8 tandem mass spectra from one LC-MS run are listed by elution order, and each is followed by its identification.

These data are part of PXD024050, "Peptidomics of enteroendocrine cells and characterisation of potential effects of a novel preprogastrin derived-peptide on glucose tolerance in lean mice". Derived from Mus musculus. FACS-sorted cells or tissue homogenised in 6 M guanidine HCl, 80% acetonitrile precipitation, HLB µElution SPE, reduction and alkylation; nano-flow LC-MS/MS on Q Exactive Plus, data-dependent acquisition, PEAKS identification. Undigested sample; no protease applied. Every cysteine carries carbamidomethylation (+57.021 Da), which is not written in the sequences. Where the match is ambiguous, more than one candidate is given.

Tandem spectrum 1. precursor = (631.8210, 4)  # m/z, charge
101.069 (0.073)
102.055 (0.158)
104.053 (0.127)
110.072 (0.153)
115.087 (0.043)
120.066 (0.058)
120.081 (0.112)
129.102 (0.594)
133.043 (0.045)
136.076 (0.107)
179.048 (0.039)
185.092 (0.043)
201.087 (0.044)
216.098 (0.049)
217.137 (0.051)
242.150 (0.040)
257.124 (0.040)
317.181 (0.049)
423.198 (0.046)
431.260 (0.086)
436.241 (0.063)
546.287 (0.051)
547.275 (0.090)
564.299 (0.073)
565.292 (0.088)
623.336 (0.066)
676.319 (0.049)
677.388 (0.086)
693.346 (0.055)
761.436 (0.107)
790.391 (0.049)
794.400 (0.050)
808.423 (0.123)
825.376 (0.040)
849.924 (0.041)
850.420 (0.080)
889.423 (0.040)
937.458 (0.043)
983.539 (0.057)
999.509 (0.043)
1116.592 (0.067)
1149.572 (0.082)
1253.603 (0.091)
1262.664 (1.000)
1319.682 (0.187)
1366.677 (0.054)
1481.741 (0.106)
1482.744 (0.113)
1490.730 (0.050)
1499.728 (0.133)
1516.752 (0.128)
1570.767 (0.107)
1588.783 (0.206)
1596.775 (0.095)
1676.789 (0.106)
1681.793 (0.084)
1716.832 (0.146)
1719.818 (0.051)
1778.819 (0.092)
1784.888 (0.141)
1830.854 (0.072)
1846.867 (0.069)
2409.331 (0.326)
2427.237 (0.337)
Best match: QTKSAELNKEVSSNAEMIQTSKT
Certainty: good, 90%
Competing matches: n/a
Mods: none
Precursor mass error: +2.5 ppm
Backbone bonds with an ion: 8 of 22
Matched peaks: 120.066 is y1 | 436.241 is y4 | 564.299 is y5 | 677.388 is y6 | 808.423 is y7 | 937.458 is y8 | 565.292 is b10++ | 1516.752 is b14 | 794.400 is b15++ | 1716.832 is b16 | 102.055 is y1-H2O | 317.181 is y3-H2O | 546.287 is y5-H2O | 547.275 is y5-NH3 | 693.346 is b13-NH3++ | 1499.728 is b14-NH3 | 1570.767 is b15-NH3 | 849.924 is b16-H2O++ | 850.420 is b16-NH3++ | 1830.854 is b17-NH3 | 101.069 is a1 | 104.053 is M immonium

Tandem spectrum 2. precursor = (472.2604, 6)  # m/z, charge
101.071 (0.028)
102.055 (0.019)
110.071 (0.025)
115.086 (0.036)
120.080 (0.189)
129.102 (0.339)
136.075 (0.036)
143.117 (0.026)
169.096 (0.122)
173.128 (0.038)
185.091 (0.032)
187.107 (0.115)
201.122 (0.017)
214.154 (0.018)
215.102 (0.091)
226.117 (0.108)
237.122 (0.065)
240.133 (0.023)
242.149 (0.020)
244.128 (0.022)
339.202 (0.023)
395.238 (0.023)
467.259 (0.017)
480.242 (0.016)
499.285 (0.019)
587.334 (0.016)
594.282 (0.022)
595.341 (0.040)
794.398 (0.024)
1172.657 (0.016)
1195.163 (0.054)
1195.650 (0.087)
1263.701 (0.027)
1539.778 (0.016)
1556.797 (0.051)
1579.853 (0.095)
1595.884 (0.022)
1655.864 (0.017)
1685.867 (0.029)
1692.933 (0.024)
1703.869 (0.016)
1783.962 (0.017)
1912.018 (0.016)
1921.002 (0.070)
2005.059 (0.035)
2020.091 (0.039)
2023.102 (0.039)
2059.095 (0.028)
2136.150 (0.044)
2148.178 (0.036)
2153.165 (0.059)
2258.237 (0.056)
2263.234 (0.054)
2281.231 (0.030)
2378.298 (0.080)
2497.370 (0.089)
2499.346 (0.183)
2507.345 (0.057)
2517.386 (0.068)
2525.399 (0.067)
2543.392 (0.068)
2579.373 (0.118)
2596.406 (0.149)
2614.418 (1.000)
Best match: VDPQIQKVKSQEREQIKSLNDKFA
Certainty: good, 90%
Competing matches: n/a
Mods: none
Precursor mass error: -0.2 ppm
Backbone bonds with an ion: 10 of 23
Matched peaks: 237.122 is y2 | 480.242 is y4 | 594.282 is y5 | 794.398 is y7 | 1921.002 is y16 | 2020.091 is y17 | 2148.178 is y18 | 1195.163 is y20++ | 2517.386 is y21 | 2614.418 is y22 | 215.102 is b2 | 2258.237 is y19-H2O | 2499.346 is y21-H2O | 2596.406 is y22-H2O | 187.107 is a2 | 173.128 is int(SL-CO) | 201.122 is int(SL) | 214.154 is int(QI-CO) | 226.117 is int(PQ) | 242.149 is int(QI) | 244.128 is int(DK) | 339.202 is int(PQI) | 467.259 is int(PQIQ) | 499.285 is int(EQIK) | 101.071 is Q immonium | 102.055 is E immonium | 120.080 is F immonium

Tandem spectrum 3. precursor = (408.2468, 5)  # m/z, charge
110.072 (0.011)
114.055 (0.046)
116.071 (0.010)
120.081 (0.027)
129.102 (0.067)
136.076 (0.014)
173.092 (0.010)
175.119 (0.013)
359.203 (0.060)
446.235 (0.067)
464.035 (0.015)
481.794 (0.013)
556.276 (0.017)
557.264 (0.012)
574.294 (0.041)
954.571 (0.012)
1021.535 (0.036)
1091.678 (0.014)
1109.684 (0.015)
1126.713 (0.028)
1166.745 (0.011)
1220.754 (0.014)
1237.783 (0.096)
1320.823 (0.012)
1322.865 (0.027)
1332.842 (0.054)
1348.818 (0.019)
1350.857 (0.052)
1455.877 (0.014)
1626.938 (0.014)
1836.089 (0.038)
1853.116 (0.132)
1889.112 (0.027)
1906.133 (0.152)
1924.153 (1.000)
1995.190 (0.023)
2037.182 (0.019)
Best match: [+42.0106]-AAQRLGKRVLSKLQSPSR
Certainty: good, 90%
Competing matches: n/a
Mods: acetylation on the N-terminus
Precursor mass error: +0.5 ppm
Backbone bonds with an ion: 7 of 17
Matched peaks: 175.119 is y1 | 359.203 is y3 | 446.235 is y4 | 574.294 is y5 | 1455.877 is y13 | 1853.116 is y16 | 1924.153 is y17 | 114.055 is b1 | 557.264 is y5-NH3 | 1836.089 is y16-NH3 | 1906.133 is y17-H2O

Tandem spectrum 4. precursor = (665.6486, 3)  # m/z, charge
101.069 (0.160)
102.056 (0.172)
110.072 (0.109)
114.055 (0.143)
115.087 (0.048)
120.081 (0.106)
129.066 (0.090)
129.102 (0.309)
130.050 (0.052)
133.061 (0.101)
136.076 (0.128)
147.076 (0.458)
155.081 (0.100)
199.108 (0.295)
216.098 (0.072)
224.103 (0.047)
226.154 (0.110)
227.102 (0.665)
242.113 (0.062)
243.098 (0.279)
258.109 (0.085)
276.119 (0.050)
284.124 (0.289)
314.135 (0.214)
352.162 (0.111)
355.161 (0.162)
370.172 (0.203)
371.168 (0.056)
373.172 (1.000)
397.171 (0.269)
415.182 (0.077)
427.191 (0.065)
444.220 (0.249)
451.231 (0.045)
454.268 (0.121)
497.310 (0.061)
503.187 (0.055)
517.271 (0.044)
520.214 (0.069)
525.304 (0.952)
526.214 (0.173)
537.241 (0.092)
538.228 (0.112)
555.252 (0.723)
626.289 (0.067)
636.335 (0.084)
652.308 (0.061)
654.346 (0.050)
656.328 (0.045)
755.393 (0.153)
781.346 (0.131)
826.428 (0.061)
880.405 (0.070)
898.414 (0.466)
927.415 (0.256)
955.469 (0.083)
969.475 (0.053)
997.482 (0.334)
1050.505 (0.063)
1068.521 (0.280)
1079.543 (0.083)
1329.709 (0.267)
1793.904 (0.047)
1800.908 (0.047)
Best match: [+42.0106]-AEATEPKEVAPGSQGQPEGA
Certainty: firm, 99%
Competing matches: n/a
Mods: acetylation on the N-terminus
Precursor mass error: +0.5 ppm
Backbone bonds with an ion: 10 of 19
Matched peaks: 147.076 is y2 | 276.119 is y3 | 373.172 is y4 | 927.415 is y10 | 114.055 is b1 | 243.098 is b2 | 314.135 is b3 | 415.182 is b4 | 898.414 is b8 | 997.482 is b9 | 1068.521 is b10 | 129.066 is y2-H2O | 258.109 is y3-H2O | 355.161 is y4-H2O | 397.171 is b4-H2O | 526.214 is b5-H2O | 880.405 is b8-H2O | 1050.505 is b10-H2O | 224.103 is int(PGS-H2O) | 242.113 is int(PGS) | 284.124 is int(PEG) | 370.172 is int(PGSQ) | 427.191 is int(PGSQG) | 454.268 is int(PKEV) | 525.304 is int(PKEVA) | 555.252 is int(PGSQGQ) | 102.056 is E immonium

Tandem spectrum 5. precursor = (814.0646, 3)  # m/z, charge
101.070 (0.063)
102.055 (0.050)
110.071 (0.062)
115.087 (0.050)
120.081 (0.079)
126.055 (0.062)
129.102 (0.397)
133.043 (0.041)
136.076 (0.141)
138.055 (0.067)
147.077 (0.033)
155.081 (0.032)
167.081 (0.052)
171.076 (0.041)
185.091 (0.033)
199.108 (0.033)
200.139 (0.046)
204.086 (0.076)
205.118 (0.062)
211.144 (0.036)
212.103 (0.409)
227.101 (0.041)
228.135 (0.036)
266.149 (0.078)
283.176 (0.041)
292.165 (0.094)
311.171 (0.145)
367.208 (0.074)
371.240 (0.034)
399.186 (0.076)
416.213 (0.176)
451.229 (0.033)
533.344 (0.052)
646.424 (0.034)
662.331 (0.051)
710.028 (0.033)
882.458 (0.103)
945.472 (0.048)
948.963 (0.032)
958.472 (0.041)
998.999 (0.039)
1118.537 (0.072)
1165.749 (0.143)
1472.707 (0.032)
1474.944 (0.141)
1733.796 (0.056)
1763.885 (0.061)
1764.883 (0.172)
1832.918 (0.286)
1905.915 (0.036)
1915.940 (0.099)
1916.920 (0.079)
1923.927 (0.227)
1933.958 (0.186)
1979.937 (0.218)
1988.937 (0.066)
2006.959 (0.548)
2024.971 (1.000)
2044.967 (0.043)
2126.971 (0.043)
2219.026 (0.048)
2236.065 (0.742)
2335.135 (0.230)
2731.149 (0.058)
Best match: YKKLLEGEEIRMSGECTPNVS
Certainty: good, 90%
Competing matches: n/a
Mods: only the fixed ones
Precursor mass error: -2.2 ppm
Backbone bonds with an ion: 8 of 20
Matched peaks: 205.118 is y2 | 416.213 is y4 | 292.165 is b2 | 533.344 is b4 | 646.424 is b5 | 1763.885 is b15 | 882.458 is b15++ | 1923.927 is b16 | 2024.971 is b17 | 2236.065 is b19 | 1118.537 is b19++ | 2335.135 is b20 | 399.186 is y4-NH3 | 1905.915 is b16-H2O | 2006.959 is b17-H2O | 2219.026 is b19-NH3 | 199.108 is int(TP) | 212.103 is int(PN) | 311.171 is int(PNV) | 102.055 is E immonium | 133.043 is C(cam) immonium | 136.076 is Y immonium

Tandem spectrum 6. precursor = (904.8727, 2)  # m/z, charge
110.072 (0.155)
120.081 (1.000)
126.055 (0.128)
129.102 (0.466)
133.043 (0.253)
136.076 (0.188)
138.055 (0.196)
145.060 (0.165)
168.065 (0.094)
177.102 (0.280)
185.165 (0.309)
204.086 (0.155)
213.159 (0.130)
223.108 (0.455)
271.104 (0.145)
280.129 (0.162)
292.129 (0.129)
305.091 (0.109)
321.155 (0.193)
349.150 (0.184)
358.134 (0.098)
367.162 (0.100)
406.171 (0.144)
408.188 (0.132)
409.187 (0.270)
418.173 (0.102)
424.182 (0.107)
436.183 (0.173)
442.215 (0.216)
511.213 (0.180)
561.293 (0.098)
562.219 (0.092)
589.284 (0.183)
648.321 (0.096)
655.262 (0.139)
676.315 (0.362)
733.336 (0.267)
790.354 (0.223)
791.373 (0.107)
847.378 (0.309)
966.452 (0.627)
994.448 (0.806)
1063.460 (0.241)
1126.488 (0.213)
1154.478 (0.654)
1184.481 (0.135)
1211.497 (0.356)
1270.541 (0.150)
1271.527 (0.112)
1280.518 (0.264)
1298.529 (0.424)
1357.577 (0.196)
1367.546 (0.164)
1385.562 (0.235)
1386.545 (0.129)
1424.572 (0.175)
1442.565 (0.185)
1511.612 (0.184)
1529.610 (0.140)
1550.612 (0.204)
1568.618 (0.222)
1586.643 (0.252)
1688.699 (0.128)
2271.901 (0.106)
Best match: GGGGGRFSGGGFCGSSGSGFG
Certainty: firm, 99%
Competing matches: n/a
Mods: only the fixed ones
Precursor mass error: -1.3 ppm
Backbone bonds with an ion: 14 of 20
Matched peaks: 223.108 is y2 | 280.129 is y3 | 367.162 is y4 | 424.182 is y5 | 511.213 is y6 | 655.262 is y8 | 442.215 is b6 | 589.284 is b7 | 676.315 is b8 | 733.336 is b9 | 790.354 is b10 | 847.378 is b11 | 994.448 is b12 | 1154.478 is b13 | 1211.497 is b14 | 1298.529 is b15 | 1385.562 is b16 | 1529.610 is b18 | 1586.643 is b19 | 349.150 is y4-H2O | 406.171 is y5-H2O | 1280.518 is b15-H2O | 1424.572 is b17-H2O | 1511.612 is b18-H2O | 1568.618 is b19-H2O | 648.321 is a8 | 966.452 is a12 | 1126.488 is a13 | 1270.541 is a15 | 145.060 is int(SG) | 292.129 is int(FSG) | 305.091 is int(CGS) | 120.081 is F immonium | 133.043 is C(cam) immonium

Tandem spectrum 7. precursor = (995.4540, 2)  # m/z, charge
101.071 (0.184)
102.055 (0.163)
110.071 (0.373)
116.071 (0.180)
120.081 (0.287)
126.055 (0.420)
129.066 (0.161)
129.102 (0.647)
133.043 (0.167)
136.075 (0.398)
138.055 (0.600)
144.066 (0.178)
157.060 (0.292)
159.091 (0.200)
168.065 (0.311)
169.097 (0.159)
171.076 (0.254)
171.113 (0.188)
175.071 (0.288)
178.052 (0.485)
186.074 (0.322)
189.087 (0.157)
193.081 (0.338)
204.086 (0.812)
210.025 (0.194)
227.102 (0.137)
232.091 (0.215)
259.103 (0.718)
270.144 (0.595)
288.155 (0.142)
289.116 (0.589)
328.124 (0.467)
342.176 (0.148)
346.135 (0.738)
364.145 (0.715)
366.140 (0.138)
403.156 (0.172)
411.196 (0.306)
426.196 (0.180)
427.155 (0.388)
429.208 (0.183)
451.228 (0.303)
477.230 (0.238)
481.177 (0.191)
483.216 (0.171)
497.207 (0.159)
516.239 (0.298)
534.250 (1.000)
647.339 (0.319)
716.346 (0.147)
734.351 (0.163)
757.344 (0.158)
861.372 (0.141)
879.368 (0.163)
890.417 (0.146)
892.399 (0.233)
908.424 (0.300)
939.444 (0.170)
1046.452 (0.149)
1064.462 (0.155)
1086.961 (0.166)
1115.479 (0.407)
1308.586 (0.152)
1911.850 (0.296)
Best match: STVSSGYGSAGGASSSLGLGGGSS
Certainty: good, 90%
Competing matches: n/a
Mods: none
Precursor mass error: +0.6 ppm
Backbone bonds with an ion: 9 of 23
Matched peaks: 193.081 is y2 | 364.145 is y5 | 477.230 is y6 | 534.250 is y7 | 647.339 is y8 | 908.424 is y11 | 1308.586 is y17 | 189.087 is b2 | 288.155 is b3 | 175.071 is y2-H2O | 232.091 is y3-H2O | 289.116 is y4-H2O | 346.135 is y5-H2O | 516.239 is y7-H2O | 890.417 is y11-H2O | 171.076 is b2-H2O | 270.144 is b3-H2O | 1064.462 is b13-H2O | 259.103 is int(GGGS) | 136.075 is Y immonium

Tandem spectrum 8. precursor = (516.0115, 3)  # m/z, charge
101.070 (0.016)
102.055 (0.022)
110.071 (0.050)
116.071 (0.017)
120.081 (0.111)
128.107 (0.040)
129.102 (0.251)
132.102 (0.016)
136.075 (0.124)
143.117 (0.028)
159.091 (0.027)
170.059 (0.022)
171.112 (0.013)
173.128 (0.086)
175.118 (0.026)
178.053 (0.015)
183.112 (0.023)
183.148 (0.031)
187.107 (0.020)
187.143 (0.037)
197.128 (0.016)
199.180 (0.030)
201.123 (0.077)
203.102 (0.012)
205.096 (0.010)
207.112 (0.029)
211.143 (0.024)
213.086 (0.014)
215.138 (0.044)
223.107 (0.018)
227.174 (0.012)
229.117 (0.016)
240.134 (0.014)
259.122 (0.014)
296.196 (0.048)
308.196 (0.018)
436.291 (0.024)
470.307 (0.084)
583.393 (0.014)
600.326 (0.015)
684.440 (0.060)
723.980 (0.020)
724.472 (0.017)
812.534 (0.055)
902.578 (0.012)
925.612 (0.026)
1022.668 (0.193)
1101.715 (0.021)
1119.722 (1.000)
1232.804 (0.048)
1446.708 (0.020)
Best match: VTIIPPLKTIPVVR
Certainty: good, 90%
Competing matches: n/a
Mods: none
Precursor mass error: +7.0 ppm
Backbone bonds with an ion: 10 of 13
Matched peaks: 175.118 is y1 | 470.307 is y4 | 583.393 is y5 | 684.440 is y6 | 812.534 is y7 | 925.612 is y8 | 1022.668 is y9 | 1119.722 is y10 | 1232.804 is y11 | 201.123 is b2 | 1101.715 is y10-H2O | 183.112 is b2-H2O | 296.196 is b3-H2O | 173.128 is a2 | 183.148 is int(IP-CO) | 187.143 is int(TI-CO) | 197.128 is int(PV) | 199.180 is int(II-CO) | 211.143 is int(IP) | 215.138 is int(TI) | 227.174 is int(II) | 308.196 is int(IPP) | 436.291 is int(PPLK)